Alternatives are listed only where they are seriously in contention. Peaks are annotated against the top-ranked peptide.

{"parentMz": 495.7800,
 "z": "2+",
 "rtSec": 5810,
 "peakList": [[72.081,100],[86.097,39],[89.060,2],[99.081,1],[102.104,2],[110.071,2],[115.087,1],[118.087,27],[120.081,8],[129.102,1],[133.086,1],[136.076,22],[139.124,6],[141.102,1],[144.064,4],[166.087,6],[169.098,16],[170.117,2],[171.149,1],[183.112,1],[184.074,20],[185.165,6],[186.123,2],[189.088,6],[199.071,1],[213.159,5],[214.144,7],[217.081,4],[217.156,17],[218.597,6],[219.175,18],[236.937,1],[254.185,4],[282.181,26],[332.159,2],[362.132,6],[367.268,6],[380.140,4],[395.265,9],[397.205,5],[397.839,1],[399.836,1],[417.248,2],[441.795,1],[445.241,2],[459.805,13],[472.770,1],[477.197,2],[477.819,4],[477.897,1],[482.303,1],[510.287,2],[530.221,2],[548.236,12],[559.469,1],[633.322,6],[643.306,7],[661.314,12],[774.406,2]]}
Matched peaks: V immonium 72.08 | L/I immonium 86.10 | y1 118.09 | int(PAL) 282.18 | Y immonium 136.08 | y2 217.16 | int(PA) 169.10 | b6 661.31 | b5 548.24 | int(PALL) 395.27 | b6-H2O 643.31 | a2 189.09 | b3-H2O 362.13 | int(LV-CO) 185.17 | a6 633.32 | int(LV) 213.16 | b2 217.08 | b3 380.14 | int(YPA) 332.16 | int(YPAL) 445.24 | b7 774.41 | b4 477.20 | b5-H2O 530.22 | int(PA-CO) 141.10 | b2-H2O 199.07
Candidate: DTYPALLVV - likely; DTYPAIIVV - long shot
Observed mass: 989.545 Da

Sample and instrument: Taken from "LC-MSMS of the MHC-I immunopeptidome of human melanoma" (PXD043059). The biological source of the sample is Homo sapiens. Recorded for this sample: extract: MHC class I immunoprecipitated peptides. No protease step here; the peptides were measured undigested. Acquisition instrument: orbitrap.